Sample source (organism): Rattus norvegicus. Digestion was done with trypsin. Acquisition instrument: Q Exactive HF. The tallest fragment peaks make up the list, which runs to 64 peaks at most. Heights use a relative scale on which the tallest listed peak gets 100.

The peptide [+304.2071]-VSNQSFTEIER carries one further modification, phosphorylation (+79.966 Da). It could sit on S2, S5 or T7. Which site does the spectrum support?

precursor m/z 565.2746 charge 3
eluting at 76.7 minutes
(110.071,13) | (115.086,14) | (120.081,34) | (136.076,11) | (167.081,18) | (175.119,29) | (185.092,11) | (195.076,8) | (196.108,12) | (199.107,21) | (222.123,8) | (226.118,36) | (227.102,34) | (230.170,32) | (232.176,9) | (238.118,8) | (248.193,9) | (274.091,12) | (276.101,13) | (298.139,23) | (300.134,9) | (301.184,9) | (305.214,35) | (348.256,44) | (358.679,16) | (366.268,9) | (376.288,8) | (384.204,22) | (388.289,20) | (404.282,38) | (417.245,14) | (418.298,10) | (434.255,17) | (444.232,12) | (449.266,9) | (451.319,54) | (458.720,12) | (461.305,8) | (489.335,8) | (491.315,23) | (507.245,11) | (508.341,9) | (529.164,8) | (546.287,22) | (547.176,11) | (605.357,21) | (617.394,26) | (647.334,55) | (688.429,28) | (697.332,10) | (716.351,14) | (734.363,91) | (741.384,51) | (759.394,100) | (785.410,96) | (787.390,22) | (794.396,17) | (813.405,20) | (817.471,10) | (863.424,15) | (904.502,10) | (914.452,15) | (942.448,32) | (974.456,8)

Position of the modification: S5. Written out: [+304.2071]-VSNQS[+79.9663]FTEIER. The signal assigned to y(5) at 647.334 and y(6) at 794.396 is compatible with S5 and not with T7. Compatible with b(2) at 491.315 and b(3) at 605.357: S5. Not compatible: S2.

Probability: 99%
Fragment annotation: 175.119 -> y(1) | 417.245 -> y(3) | 546.287 -> y(4) | 647.334 -> y(5) | 794.396 -> y(6) | 404.282 -> b(1) | 491.315 -> b(2) | 605.357 -> b(3) | 863.424 -> y(7)-H3PO4 | 376.288 -> a(1) | 120.081 -> immonium F | 305.214 -> cleaved tag